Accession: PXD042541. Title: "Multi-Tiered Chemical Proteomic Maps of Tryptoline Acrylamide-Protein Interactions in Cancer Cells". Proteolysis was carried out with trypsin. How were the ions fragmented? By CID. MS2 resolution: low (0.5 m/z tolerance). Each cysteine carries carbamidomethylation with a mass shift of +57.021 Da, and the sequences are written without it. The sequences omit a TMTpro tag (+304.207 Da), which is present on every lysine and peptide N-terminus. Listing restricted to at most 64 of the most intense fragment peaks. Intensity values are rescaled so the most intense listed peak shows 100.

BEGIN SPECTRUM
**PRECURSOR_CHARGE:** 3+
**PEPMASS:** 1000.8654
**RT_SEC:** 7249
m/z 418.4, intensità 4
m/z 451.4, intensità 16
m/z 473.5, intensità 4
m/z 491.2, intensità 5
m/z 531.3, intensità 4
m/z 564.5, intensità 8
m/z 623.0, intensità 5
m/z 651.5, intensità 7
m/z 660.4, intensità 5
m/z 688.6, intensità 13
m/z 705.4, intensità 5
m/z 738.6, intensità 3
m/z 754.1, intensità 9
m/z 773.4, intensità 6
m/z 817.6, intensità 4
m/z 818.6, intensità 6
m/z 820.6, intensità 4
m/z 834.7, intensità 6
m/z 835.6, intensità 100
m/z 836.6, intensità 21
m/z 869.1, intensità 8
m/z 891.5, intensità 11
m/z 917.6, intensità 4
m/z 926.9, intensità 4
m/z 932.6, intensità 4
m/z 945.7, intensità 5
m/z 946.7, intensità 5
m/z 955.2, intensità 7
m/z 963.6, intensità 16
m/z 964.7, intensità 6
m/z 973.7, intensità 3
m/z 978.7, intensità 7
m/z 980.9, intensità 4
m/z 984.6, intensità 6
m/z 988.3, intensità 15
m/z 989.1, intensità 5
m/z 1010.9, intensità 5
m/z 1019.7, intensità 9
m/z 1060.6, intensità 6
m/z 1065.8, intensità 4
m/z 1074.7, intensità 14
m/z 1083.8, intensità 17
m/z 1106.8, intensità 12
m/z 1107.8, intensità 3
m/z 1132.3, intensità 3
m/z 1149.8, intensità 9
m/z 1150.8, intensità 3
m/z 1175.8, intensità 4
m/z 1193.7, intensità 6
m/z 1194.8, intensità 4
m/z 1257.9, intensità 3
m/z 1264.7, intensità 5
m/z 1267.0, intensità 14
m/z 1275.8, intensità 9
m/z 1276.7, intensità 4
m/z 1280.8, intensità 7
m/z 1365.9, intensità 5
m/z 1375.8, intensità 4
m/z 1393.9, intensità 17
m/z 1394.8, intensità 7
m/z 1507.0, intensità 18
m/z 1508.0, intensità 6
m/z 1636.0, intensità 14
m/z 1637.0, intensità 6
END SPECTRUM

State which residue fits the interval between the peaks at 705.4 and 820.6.
A gap of 115.2 fits aspartate (D), residue mass 115.0.

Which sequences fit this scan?
WTLDASQSSLLETDGEQPSSLK (99%)

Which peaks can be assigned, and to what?
  451.4 y1
  651.5 y3
  738.6 y4
  835.6 y5
  418.4 y5(2+)
  963.6 y6
  1149.8 y8
  1264.7 y9
  1365.9 y10
  705.4 b3
  820.6 b4
  891.5 b5
  978.7 b6
  1106.8 b7
  1193.7 b8
  1280.8 b9
  1393.9 b10
  1507.0 b11
  754.1 b11(2+)
  1636.0 b12
  869.1 b13(2+)
  955.2 b15(2+)
  1019.7 b16(2+)
  1083.8 b17(2+)
  1132.3 b18(2+)
  1275.8 b21(2+)
  817.6 y5-H2O
  945.7 y6-H2O
  1375.8 b10-H2O
  917.6 b14-H2O(2+)
  1267.0 b21-H2O(2+)
  688.6 b3-NH3 or b10-H2O(2+)
  1074.7 y7-H2O or b17-H2O(2+)
  836.6 y5 13C
  964.7 y6 13C
  1107.8 b7 13C
  1150.8 y8 13C
  1194.8 b8 13C
  1394.8 b10 13C
  1508.0 b11 13C
  1637.0 b12 13C

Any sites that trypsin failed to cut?
No missed cleavages.

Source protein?
PH and SEC7 domain-containing protein 4 (PSD4, Q8NDX1), residues 483 to 504.

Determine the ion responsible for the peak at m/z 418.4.
At m/z 418.4: y5(2+), corresponding to the last 5 residues (PSSLK), charge 2+.

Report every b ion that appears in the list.
b3, b4, b5, b6, b7, b8, b9, b10, b11, b12, b13, b15, b16, b17, b18 and b21.